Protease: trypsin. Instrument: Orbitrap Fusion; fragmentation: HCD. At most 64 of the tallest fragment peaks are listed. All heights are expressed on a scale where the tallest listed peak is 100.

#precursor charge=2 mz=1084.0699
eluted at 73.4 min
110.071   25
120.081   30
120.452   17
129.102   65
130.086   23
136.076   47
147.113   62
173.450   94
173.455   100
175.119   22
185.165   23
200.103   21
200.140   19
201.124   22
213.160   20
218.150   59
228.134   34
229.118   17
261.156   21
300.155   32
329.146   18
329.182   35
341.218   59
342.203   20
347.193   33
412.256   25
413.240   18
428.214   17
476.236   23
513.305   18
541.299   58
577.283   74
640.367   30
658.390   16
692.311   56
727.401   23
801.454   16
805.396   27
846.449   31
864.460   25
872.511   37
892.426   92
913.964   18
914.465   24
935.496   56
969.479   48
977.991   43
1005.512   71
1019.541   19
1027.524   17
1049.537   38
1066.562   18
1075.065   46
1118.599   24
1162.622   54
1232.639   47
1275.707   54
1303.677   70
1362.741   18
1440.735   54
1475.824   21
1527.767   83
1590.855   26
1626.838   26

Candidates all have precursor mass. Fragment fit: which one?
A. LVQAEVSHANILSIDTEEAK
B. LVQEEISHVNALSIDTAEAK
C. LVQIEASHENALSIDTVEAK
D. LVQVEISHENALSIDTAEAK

Option A: LVQAEVSHANILSIDTEEAK. Looking at matched b and y ions, we get 33 for A, 8 for B, 8 for C and 8 for D.

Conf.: 99%
Assigned peaks:
147.113,y1
218.150,y2
347.193,y3
476.236,y4
577.283,y5
692.311,y6
805.396,y7
892.426,y8
1005.512,y9
1118.599,y10
1232.639,y11
1303.677,y12
1440.735,y13
1527.767,y14
1626.838,y15
913.964,y17^2+
977.991,y18^2+
1027.524,y19^2+
213.160,b2
341.218,b3
412.256,b4
541.299,b5
640.367,b6
727.401,b7
864.460,b8
935.496,b9
1049.537,b10
1162.622,b11
1275.707,b12
1362.741,b13
1475.824,b14
1590.855,b15
846.449,b16^2+
129.102,y1-H2O
130.086,y1-NH3
200.140,y2-H2O
201.124,y2-NH3
329.182,y3-H2O
969.479,y18-NH3^2+
185.165,a2
513.305,a5
1075.065,p-H2O^2+
200.103,int QA
228.134,int VQ
229.118,int EV
300.155,int AEV
329.146,int QAE
428.214,int VQAE
110.071,imm H
914.465,y17^2+ isotope